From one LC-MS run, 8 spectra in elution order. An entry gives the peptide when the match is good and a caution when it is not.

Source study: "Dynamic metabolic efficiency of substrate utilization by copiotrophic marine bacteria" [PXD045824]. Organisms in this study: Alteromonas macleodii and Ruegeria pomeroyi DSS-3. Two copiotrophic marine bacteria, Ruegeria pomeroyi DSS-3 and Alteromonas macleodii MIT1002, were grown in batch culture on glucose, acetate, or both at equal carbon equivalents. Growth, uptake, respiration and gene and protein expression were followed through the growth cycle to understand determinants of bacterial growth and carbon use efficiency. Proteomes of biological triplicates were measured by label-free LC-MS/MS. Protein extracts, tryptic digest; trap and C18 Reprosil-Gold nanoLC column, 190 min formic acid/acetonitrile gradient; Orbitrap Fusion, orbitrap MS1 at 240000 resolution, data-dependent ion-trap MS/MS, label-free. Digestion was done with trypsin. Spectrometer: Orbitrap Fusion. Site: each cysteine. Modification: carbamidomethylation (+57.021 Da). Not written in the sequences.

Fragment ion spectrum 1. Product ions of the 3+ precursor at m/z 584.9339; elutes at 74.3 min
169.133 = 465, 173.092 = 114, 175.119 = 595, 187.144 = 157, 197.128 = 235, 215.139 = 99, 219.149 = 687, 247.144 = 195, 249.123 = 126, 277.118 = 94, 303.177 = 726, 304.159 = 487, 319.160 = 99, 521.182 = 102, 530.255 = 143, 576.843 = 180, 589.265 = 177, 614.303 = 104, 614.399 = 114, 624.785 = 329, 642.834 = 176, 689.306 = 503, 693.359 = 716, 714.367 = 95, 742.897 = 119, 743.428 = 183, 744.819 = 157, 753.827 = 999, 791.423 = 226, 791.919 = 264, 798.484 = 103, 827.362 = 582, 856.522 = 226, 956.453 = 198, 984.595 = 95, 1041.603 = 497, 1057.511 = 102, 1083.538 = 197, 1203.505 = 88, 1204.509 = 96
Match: no peptide assigned

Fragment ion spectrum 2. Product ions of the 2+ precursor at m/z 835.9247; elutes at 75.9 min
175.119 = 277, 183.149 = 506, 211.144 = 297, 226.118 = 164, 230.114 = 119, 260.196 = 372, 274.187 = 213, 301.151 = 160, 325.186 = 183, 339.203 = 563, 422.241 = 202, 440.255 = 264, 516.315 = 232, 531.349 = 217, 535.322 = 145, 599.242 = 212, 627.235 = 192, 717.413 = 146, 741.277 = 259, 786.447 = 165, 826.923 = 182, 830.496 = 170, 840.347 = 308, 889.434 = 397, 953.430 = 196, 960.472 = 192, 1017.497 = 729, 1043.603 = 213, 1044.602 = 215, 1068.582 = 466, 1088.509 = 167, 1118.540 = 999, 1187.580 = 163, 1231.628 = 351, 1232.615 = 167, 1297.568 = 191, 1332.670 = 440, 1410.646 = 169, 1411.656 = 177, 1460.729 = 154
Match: no confident match

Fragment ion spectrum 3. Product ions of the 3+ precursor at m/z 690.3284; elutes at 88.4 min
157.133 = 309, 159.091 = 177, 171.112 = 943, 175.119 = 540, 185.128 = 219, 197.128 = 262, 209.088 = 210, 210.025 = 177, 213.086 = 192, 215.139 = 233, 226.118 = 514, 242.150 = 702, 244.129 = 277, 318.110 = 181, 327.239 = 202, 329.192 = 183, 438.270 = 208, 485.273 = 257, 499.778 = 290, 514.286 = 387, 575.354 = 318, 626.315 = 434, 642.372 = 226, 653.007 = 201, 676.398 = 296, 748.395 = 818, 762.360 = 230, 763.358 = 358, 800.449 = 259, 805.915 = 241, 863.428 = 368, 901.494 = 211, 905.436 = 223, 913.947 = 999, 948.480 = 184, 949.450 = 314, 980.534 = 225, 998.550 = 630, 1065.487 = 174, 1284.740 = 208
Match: not identified

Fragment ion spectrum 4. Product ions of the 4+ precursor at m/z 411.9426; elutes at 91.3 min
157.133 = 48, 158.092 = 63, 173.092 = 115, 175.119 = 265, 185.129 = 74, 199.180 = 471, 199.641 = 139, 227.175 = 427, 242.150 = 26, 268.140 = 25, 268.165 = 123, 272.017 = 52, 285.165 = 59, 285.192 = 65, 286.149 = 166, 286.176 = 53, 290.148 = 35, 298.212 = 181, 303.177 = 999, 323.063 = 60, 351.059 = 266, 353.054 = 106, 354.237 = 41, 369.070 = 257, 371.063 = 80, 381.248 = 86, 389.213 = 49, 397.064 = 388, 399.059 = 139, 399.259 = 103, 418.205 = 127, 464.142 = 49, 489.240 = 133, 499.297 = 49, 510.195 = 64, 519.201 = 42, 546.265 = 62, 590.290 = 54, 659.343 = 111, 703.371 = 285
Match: no peptide assigned

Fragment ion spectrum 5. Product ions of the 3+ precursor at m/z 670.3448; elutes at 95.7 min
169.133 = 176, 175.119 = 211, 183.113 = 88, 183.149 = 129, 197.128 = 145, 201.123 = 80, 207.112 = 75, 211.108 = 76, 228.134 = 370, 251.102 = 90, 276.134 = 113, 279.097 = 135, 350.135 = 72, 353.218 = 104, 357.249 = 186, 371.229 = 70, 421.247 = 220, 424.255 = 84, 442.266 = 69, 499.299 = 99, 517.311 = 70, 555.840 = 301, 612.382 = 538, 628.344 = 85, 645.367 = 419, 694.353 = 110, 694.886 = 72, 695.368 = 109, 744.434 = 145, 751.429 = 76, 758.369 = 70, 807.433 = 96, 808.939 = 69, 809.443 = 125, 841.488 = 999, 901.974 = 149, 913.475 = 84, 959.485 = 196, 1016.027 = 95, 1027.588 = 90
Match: not identified

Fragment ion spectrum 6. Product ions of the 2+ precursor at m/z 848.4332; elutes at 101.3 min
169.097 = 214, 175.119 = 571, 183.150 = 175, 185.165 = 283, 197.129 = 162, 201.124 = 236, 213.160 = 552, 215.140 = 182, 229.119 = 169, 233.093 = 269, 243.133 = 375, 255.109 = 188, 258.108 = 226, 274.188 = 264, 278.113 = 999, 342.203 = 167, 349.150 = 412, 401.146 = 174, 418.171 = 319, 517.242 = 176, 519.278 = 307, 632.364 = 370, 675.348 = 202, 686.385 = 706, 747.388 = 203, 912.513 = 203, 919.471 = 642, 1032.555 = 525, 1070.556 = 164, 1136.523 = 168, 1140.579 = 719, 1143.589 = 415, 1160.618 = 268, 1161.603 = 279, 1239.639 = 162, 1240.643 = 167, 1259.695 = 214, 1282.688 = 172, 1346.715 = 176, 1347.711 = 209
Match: not identified
Several fragments fit a peptide of similar m/z: YNASVQLATDIGDTVK (2+, m/z 847.93): b2 278.113, b3 349.150, y5 519.278, y6 632.364, y7 747.388, y9 919.471, y10 1032.555, y11 1160.618, y13 1346.715

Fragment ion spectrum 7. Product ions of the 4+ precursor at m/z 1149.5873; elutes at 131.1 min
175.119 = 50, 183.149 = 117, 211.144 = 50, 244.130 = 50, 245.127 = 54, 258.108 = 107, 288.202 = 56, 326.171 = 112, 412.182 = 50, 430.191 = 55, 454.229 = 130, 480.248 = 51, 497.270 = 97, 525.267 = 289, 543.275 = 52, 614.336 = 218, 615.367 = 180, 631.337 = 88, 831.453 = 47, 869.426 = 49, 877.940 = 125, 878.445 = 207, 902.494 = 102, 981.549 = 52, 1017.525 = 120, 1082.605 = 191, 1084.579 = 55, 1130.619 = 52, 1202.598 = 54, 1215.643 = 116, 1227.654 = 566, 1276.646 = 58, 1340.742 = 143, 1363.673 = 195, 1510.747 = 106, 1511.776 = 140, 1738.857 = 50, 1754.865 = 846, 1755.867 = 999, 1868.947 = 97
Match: unidentified

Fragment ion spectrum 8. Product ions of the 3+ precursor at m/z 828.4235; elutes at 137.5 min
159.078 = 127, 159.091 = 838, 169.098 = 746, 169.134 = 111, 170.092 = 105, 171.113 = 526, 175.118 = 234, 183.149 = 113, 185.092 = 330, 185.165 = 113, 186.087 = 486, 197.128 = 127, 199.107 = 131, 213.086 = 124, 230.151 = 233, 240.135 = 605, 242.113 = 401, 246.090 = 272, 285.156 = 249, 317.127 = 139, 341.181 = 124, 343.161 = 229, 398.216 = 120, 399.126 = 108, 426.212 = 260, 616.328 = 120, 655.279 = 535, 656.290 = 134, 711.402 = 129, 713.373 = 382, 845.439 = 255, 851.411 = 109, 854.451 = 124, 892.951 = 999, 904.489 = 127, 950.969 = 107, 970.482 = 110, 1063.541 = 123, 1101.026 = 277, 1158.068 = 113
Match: unassigned